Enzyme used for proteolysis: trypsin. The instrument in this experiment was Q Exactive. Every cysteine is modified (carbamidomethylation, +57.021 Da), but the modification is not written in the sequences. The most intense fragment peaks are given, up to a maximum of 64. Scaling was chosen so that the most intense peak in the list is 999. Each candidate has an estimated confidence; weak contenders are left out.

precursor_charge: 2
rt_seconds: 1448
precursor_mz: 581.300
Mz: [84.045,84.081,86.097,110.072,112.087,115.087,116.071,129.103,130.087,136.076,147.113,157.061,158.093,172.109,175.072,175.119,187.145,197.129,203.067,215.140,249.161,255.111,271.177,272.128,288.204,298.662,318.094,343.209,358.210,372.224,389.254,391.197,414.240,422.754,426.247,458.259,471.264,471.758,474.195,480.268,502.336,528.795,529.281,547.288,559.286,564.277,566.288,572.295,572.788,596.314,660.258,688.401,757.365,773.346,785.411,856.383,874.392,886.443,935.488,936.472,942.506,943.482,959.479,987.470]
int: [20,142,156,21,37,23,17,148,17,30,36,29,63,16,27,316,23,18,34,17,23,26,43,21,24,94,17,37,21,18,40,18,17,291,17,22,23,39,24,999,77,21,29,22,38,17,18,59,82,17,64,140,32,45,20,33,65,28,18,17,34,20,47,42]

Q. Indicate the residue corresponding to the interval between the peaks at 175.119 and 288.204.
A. The gap is 113.085, which matches leucine or isoleucine (L/I), residue mass 113.084.

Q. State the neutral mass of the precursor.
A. 1160.585 Da, found by subtracting 1.00728 from the m/z and multiplying the difference by 2.

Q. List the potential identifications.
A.
* SDDRGEITLR | 0.99

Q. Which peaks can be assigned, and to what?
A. 84.05 is imm. E-H2O, 86.10 is imm. L/I, 112.09 is imm. R-NH3, 158.09 is y_1-NH3, 175.07 is a_2, 175.12 is y_1, 187.15 is int. IT-CO, 197.13 is int. IT-H2O, 203.07 is b_2, 215.14 is int. IT, 271.18 is y_2-NH3, 288.20 is y_2, 318.09 is b_3, 372.22 is y_3-NH3, 389.25 is y_3, 414.24 is y_7-NH3(2+), 422.75 is y_7(2+), 471.26 is y_8-H2O(2+), 471.76 is y_8-NH3(2+), 474.20 is b_4, 480.27 is y_8(2+), 502.34 is y_4, 572.30 is precursor-H2O(2+), 572.79 is precursor-NH3(2+), 660.26 is b_6, 688.40 is y_6, 773.35 is b_7, 856.38 is b_8-H2O, 874.39 is b_8, 942.51 is y_8-NH3, 959.48 is a_9, 987.47 is b_9